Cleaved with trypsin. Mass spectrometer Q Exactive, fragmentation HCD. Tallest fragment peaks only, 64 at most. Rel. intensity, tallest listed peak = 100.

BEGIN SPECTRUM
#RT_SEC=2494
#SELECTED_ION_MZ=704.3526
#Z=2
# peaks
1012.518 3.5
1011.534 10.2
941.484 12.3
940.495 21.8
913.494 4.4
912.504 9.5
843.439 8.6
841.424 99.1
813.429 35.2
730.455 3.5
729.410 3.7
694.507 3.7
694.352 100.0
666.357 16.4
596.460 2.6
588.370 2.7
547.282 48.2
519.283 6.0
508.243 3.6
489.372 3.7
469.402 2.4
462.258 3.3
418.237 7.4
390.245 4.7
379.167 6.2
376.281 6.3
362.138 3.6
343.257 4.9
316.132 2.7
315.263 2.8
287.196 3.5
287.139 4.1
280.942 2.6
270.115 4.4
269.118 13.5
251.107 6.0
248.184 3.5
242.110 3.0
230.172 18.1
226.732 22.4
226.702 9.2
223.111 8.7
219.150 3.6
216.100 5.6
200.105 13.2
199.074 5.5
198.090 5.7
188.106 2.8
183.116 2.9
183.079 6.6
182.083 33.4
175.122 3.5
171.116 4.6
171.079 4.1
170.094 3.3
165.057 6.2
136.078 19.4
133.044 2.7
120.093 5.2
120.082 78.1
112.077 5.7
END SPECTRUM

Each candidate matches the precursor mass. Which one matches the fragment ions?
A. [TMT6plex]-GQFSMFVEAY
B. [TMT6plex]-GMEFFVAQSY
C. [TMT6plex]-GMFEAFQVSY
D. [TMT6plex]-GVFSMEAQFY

(B)

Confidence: 99%
Ion assignments: 182.08 (y1); 269.12 (y2); 287.20 (b1); 418.24 (b2); 547.28 (b3); 694.35 (b4); 841.42 (b5); 940.50 (b6); 1011.53 (b7); 251.11 (y2-H2O); 379.17 (y3-H2O); 390.25 (a2); 519.28 (a3); 666.36 (a4); 813.43 (a5); 912.50 (a6); 171.12 (internal VA); 188.11 (internal QS-CO); 198.09 (internal QS-H2O); 200.11 (internal AQ); 216.10 (internal QS); 287.14 (internal AQS); 120.08 (imm(F)); 136.08 (imm(Y)); 230.17 (intact tag); 913.49 (a6+i); 941.48 (b6+i)